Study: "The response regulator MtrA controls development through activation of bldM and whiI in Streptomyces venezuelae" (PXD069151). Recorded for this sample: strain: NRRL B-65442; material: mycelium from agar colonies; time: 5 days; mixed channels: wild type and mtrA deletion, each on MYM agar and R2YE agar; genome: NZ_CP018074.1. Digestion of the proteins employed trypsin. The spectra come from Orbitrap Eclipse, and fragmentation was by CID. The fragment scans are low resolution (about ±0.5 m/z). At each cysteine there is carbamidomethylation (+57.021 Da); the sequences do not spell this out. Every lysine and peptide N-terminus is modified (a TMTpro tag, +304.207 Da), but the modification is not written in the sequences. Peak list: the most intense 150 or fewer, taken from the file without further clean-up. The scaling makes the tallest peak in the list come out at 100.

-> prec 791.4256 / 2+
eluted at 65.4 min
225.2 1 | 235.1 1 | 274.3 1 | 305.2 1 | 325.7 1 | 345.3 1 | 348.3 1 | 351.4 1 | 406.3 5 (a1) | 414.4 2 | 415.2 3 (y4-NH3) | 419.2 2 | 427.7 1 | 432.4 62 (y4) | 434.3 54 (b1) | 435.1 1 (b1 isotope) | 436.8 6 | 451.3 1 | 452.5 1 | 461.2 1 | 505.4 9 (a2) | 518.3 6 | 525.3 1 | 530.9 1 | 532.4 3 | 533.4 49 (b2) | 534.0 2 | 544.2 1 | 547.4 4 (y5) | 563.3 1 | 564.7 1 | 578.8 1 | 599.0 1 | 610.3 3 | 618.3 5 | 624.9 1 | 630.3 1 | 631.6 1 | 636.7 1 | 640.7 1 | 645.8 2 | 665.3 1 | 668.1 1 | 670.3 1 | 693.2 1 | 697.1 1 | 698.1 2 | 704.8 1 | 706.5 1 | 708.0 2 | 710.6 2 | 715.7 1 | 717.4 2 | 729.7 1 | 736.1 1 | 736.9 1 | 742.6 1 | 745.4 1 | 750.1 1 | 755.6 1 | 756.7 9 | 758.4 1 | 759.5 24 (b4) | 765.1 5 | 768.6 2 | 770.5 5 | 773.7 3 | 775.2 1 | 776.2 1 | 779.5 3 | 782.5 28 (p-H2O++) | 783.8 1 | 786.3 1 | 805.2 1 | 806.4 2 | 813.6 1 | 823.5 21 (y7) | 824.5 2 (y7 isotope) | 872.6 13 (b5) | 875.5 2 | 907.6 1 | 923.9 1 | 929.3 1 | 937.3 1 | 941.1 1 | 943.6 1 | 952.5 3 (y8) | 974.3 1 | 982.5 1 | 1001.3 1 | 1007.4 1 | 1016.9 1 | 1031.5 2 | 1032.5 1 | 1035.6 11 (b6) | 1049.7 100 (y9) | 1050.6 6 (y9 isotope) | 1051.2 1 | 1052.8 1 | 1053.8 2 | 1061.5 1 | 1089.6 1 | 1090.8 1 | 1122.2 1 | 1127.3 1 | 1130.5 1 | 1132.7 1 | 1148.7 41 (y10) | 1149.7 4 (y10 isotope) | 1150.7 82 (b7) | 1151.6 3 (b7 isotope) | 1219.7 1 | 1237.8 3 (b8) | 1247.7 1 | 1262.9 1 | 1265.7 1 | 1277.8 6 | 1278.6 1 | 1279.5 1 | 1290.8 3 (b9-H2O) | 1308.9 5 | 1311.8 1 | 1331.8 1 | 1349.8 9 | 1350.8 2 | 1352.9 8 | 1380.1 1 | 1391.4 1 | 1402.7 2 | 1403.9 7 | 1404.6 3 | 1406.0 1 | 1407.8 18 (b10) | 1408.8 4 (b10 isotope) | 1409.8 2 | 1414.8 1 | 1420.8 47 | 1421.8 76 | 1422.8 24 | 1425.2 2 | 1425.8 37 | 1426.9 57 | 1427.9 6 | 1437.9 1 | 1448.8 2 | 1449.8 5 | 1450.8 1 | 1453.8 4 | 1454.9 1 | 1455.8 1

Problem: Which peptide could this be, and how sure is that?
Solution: EVPELYDSAVR (confidence 99%)

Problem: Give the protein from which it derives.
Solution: biotin carboxylase (DEJ48_14520, A0A5P2BWU7), residues 175 to 185 (shared; other genes: 4).

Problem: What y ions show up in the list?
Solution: y4, y5, y7, y8, y9 and y10.

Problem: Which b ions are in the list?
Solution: b1, b2, b4, b5, b6, b7, b8 and b10.

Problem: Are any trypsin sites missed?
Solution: None were missed.